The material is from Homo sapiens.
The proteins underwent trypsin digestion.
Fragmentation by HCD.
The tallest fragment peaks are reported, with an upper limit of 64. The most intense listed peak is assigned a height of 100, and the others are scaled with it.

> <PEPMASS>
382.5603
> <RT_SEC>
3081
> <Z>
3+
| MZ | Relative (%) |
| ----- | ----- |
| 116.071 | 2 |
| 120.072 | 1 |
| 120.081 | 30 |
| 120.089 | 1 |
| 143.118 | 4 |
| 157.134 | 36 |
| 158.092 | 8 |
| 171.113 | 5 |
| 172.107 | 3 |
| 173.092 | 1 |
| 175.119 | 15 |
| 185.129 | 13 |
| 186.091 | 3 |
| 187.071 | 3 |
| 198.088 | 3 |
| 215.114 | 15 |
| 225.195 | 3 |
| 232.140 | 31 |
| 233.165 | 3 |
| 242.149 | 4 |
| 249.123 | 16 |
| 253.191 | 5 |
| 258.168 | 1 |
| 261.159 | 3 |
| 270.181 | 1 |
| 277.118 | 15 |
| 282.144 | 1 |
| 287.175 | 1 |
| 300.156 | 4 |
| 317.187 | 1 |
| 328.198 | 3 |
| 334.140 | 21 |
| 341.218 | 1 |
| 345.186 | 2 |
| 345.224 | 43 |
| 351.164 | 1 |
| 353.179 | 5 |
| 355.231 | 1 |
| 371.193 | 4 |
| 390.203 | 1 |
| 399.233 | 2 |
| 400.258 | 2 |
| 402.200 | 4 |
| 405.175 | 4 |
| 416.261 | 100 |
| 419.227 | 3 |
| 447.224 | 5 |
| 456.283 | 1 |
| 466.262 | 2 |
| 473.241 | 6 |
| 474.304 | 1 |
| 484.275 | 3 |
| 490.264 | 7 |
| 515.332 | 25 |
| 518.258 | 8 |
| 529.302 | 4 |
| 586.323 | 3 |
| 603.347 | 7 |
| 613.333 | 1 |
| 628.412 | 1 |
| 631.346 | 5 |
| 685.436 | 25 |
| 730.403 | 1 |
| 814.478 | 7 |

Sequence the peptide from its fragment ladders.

From precursor m/z 382.5603 and charge 3+, the neutral mass comes to 1144.659 Da.

y series, read from the C-terminus, starting from water plus a proton (19.018):
y1 175.119: +156.101 = R
y2 232.140: +57.021 = G
y3 345.224: +113.084 = L/I
y4 416.261: +71.037 = A
y5 515.332: +99.071 = V
y6 628.412: +113.080 = L/I
y7 685.436: +57.024 = G
y8 814.478: +129.042 = E
Remainder from the last y ion to MH+: 331.19 = a stretch that the mass alone does not identify

Start at 1.007 (a proton) and follow the b series from the N-terminus:
b2 185.129: +184.122 = possibly A + L/I (order not shown)
b 518.258: +333.129 = possibly F + W, or M(+15.99) + W (order not shown)
b 631.346: +113.088 = L/I

Joining the ladders at b 185.129 and y 814.478: 147.07 = F

Putting the steps together: <gap 184.122>FEGLVALGR. This is not a full sequence. Read L as L or I.

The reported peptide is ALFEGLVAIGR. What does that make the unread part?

- AL: calculated 184.121, observed 184.122
The peptide's calculated mass is 1144.660 Da.

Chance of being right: 0.99
Marked peaks: y1 = 175.119 | y2 = 232.140 | y3 = 345.224 | y4 = 416.261 | y5 = 515.332 | y5(2+) = 258.168 | y6 = 628.412 | y7 = 685.436 | y8 = 814.478 | b2 = 185.129 | b5 = 518.258 | b6 = 631.346 | y1-NH3 = 158.092 | y2-NH3 = 215.114 | y3-NH3 = 328.198 | y4-NH3 = 399.233 | y10-NH3(2+) = 529.302 | b6-H2O = 613.333 | a2 = 157.134 | a5 = 490.264 | a6 = 603.347 | int GL-CO = 143.118 | int GL = 171.113 | int EG = 187.071 | int LF-CO = 233.165 | int AIG = 242.149 | int FE-CO = 249.123 | int LF = 261.159 | int GLV = 270.181 | int FE = 277.118 | int EGL-H2O = 282.144 | int EGL = 300.156 | int FEG = 334.140 | int GLVA = 341.218 | int LFE = 390.203 | int LFEG = 447.224 | imm(F) = 120.081